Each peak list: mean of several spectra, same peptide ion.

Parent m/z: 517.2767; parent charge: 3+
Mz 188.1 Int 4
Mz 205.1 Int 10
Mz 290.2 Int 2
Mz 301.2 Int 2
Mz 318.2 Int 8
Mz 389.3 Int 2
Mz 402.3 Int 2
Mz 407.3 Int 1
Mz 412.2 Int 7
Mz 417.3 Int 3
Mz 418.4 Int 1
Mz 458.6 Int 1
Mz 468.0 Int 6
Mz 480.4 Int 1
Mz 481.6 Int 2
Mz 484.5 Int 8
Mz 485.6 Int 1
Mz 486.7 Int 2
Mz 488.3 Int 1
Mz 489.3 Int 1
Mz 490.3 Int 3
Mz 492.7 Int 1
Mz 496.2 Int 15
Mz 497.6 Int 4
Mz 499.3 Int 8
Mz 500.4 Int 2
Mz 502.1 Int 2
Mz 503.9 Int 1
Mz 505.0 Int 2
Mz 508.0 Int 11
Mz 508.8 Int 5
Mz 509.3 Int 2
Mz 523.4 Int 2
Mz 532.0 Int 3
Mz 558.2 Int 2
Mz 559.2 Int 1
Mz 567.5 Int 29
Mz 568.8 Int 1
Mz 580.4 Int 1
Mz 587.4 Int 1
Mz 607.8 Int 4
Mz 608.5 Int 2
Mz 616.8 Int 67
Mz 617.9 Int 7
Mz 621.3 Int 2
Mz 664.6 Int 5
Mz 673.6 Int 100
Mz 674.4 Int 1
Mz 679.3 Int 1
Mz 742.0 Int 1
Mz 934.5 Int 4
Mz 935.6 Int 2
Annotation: y3+ (412.2) | y4+ (509.3) | y9+ (934.5) | y9++ (468.0) | y10++ (532.0) | y11++ (567.5) | y12++ (616.8) | y13++ (673.6) | b2+ (205.1) | b3+ (318.2) | b4+ (417.3) | y13-H2O++ (664.6) | a3+ (290.2) | a4+ (389.3) | b4+ isotope (418.4) | y9+ isotope (935.6)
Assignment: GM(+15.99)IVAQPGTVAPHQK
Conf.: 99%
Molecular formula: C67H112N20O20S
Monoisotopic mass: 1548.8082 Da
Share of listed intensity explained: 70%
Bonds covered: 7 of 14
Protein: Elongation factor Tu, mitochondrial (tuf1, Q9Y700)

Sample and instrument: Organism(s): Schizosaccharomyces pombe. The method of fragmentation was CID. Low-resolution MS/MS; allow 0.5 m/z on fragment masses.